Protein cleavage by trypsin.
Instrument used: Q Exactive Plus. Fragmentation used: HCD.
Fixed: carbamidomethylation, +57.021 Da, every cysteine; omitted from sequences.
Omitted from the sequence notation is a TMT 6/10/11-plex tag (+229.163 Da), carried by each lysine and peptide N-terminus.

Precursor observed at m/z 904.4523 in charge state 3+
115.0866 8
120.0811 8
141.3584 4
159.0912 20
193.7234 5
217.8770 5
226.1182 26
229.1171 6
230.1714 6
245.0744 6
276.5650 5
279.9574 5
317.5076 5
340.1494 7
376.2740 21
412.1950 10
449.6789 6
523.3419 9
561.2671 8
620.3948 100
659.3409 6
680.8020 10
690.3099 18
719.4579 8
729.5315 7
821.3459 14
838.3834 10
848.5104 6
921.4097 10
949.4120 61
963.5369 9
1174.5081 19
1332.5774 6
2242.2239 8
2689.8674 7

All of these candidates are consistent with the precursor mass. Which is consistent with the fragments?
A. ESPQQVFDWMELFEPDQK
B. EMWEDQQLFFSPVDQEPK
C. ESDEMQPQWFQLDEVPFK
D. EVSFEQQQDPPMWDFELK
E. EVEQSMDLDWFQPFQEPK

C
Matches among the b and y ions: 1 for A, 1 for B, 11 for C, 1 for D and 1 for E.

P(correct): 99%
Explained peaks:
120.08,F immonium
159.09,W immonium
226.12,internal-QP
229.12,internal-LD
230.17,cleaved tag
245.07,internal-DE
376.27,y(1)
412.20,internal-PQW
523.34,y(2)
561.27,b(3)
620.39,y(3)
690.31,b(4)
719.46,y(4)
821.35,b(5)
848.51,y(5)
921.41,a(6)
949.41,b(6)
963.54,y(6)
1174.51,b(8)